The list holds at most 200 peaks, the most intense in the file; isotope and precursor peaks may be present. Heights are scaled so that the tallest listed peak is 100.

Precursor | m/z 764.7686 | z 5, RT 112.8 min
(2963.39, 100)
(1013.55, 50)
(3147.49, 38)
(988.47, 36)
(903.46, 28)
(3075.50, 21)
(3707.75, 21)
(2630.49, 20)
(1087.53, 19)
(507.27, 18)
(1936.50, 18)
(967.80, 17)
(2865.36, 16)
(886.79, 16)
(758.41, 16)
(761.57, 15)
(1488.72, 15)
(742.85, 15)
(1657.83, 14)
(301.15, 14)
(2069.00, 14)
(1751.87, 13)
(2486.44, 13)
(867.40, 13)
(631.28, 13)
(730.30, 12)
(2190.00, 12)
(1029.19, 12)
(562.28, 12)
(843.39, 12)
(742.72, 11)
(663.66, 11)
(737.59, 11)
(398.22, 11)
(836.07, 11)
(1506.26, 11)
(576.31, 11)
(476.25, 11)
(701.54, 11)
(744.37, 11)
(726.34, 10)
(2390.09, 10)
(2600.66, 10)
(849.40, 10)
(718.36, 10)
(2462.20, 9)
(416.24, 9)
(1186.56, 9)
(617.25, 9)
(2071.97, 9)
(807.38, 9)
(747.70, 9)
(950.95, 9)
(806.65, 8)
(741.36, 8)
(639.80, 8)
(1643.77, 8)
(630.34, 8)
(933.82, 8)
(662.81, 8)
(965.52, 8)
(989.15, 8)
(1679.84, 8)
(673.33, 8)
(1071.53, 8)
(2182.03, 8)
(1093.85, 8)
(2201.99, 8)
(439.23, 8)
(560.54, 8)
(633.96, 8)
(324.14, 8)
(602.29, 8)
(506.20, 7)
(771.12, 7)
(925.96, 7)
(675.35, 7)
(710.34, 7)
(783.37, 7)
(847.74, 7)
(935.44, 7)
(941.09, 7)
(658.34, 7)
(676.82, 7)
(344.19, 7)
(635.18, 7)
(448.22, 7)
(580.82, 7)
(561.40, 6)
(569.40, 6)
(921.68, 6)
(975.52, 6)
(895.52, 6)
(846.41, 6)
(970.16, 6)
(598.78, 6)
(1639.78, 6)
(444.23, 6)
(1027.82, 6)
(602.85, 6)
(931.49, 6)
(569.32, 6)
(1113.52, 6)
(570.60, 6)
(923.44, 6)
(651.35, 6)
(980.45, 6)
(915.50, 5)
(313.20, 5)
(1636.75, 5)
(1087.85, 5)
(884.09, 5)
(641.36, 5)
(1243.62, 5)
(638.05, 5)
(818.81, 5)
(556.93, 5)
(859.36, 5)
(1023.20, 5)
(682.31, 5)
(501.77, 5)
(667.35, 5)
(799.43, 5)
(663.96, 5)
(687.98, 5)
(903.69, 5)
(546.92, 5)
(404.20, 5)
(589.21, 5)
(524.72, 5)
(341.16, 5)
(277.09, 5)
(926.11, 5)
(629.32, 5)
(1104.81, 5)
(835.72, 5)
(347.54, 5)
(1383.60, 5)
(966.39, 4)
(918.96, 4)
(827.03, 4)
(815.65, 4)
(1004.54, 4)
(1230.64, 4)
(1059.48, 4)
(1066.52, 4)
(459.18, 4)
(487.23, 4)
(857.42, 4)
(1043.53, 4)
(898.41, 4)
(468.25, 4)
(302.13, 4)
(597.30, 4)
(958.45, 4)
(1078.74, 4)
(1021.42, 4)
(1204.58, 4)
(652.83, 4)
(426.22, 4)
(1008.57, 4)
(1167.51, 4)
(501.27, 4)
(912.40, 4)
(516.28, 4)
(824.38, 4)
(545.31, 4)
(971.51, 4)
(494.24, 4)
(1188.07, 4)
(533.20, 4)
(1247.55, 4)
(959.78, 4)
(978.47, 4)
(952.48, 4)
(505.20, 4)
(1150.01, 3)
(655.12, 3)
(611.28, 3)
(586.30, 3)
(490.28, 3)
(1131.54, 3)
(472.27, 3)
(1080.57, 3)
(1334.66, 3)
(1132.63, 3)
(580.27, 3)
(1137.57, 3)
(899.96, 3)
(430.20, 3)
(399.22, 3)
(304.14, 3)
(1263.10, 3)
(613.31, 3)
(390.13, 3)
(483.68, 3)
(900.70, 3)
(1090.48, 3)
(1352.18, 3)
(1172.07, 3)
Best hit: ISGWTQALPDM(+15.99)VVSHLFGKEEM(+15.99)QSNVEVVHTYR
Conf.: highly likely
Modified residues: oxidation on M11 and oxidation on M22
Formula: C168H259N45O53S2
Protein: Protein NDRG1 (NDRG1, Q92597)
Taxon: Homo sapiens
Residues the ladder does not order: I1-W4, T5-Q6, P9-H15, F17-G18, K19-N25, E27-V28, V29-H30, T31-R33
Fragment annotation:
301.15 int TQA
398.22 int HLF
399.22 int HLF M+1
426.22 b4-18
439.23 y3
444.23 b4
487.23 int WTQA
501.77 y8^2+
658.34 y5-17
673.33 b6
675.35 y5
744.37 b7
903.46 y7
978.47 b18^2+
988.47 y25^3+
1186.56 y10-17
1679.84 y29-18^2+
1751.87 b16
2069.00 y17
2182.03 y18
2963.39 y25
3147.49 y27

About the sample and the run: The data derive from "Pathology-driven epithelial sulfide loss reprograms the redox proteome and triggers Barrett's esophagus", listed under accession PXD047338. The sample analysed here came from Homo sapiens. The sample: material: esophageal biopsy. Protease for the digest: trypsin. The data come from timsTOF Pro 2.